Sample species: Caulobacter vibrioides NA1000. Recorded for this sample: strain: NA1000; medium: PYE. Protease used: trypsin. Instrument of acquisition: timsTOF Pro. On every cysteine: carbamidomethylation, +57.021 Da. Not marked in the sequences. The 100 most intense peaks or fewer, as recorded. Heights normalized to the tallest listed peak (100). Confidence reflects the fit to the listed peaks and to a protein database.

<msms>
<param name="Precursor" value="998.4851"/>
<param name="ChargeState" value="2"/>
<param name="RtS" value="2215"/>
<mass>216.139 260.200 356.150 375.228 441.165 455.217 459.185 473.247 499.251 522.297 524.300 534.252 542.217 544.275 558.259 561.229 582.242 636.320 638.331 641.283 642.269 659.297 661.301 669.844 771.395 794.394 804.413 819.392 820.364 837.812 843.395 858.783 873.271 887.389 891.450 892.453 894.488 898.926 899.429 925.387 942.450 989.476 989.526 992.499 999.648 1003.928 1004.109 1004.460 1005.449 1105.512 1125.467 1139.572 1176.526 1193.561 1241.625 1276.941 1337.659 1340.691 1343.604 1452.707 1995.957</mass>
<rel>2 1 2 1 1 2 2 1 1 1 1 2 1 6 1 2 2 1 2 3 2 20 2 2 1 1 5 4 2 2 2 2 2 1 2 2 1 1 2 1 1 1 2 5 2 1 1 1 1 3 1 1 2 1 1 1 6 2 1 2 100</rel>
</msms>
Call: VTGTNADPTFTSPANFDIK [99%]
Calculated monoisotopic mass: 1994.9585 Da | Explained intensity: 76% | Bond coverage: 10 of 18 | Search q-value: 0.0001 | From protein: TonB-dependent receptor (CCNA_03249, A0A0H3CBW4) | Position in protein: 277-295 | Protein's organism: Caulobacter vibrioides | Precursor neutral mass: 1994.956 Da
Peak annotations: 1995.957 (parent+), 659.297 (b7+), 1337.659 (y12+), 544.275 (b6+), 992.499 (y9+), 804.413 (y7+), 819.392 (y15++), 641.283 (b7-H2O+), 1105.512 (b11+), 455.217 (b5-H2O+), 892.453 (y8+ M+1), 891.450 (y8+), 642.269 (b7-NH3+), 534.252 (internal PTFTS), 1452.707 (y13+), 522.297 (y4+), 989.476 (parent-H2O++), 375.228 (y3+), 260.200 (y2+), 1004.460 (b10+), 1343.604 (b14-NH3+), 1139.572 (y10+)